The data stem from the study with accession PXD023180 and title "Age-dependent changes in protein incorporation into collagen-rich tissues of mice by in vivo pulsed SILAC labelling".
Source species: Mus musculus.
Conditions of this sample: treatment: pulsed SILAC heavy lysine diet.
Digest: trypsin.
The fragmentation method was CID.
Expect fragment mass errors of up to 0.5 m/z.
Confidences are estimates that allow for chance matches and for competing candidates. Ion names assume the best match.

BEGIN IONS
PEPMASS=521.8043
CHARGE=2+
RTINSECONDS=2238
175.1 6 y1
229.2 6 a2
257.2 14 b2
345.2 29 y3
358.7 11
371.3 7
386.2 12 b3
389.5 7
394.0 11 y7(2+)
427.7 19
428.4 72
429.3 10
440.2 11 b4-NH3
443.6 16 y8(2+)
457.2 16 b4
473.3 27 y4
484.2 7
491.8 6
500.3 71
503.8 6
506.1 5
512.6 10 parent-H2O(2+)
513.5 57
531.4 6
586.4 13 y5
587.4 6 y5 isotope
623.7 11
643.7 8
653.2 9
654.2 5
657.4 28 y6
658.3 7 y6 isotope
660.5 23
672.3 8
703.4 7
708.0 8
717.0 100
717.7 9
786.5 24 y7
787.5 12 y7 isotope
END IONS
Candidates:
1. [Carbamyl]-NVEAIKGLR, 0.80
2. something else, 0.20
Precursor neutral mass: 1041.594 Da